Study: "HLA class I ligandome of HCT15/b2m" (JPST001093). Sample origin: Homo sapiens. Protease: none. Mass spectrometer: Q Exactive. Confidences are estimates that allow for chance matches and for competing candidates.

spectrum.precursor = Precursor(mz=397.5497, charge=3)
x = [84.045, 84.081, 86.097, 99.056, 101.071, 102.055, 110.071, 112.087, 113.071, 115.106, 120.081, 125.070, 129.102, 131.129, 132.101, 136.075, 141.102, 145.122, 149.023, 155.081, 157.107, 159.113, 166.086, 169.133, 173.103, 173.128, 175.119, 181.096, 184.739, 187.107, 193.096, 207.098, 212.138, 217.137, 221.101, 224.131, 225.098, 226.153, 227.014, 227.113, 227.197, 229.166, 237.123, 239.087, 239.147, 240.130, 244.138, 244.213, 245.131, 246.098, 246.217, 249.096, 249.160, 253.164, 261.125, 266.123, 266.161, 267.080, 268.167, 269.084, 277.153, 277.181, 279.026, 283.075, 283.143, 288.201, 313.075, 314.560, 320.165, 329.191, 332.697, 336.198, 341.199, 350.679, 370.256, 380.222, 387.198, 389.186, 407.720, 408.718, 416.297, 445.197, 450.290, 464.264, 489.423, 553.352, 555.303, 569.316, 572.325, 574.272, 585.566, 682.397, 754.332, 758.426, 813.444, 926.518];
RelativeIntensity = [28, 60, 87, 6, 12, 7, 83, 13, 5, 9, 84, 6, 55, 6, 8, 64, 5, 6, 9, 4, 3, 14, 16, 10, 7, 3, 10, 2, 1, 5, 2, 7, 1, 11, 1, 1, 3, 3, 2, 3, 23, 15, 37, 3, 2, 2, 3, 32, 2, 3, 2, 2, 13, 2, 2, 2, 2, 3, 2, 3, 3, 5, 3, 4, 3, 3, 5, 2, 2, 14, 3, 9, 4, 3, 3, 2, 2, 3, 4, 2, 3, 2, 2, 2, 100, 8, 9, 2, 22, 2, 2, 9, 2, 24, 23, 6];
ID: TYLMEHKRL
Certainty: 0.50
Runners-up: TYLMEHKRI (prob. 0.50)
These differ only by I and L, which have the same mass.
Ions assigned (best match): 86.097: immonium L/I | 110.071: immonium H | 136.075: immonium Y | 84.081: immonium K-NH3 | 237.123: a2 | 84.045: immonium E-H2O | 813.444: y6 | 112.087: immonium R-NH3 | 682.397: y5 | 132.101: y1 | 553.352: y4 | 102.055: immonium E | 926.518: y7 | 277.181: y4^2+ | 288.201: y2 | 332.697: y5-H2O^2+ | 416.297: y3